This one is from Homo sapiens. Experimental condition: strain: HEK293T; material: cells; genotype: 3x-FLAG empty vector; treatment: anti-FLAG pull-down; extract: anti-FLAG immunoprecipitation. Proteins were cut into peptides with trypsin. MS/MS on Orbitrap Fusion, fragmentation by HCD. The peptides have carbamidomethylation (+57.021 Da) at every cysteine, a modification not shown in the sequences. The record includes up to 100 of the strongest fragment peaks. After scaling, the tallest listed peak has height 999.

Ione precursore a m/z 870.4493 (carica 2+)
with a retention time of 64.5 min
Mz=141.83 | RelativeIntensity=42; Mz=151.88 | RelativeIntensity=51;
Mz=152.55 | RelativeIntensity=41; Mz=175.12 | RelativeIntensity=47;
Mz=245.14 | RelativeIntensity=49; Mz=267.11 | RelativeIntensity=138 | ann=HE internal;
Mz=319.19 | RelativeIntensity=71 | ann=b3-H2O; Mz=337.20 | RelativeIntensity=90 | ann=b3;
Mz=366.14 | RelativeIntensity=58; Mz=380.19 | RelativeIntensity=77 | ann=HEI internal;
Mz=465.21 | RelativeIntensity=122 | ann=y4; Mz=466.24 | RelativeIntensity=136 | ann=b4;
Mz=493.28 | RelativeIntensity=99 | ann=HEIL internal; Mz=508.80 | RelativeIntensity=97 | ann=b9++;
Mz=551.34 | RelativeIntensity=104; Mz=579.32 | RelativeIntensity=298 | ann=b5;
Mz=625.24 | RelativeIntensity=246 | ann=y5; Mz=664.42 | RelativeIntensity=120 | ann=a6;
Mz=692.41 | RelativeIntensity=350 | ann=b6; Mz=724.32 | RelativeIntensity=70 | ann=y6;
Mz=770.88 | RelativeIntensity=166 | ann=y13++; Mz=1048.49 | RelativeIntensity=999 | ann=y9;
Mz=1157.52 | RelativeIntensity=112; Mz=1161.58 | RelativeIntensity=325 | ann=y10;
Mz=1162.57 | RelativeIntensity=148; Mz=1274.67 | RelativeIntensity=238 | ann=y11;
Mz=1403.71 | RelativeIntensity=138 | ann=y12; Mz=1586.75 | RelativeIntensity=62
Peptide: KAHEILPNLVCCSAK, probability 99%
Molecular formula: C74H126N22O22S2
Precursor error: -1.0 ppm
Explained intensity: 84%
Bonds covered: 8 of 14
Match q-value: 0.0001
Taxon: Homo sapiens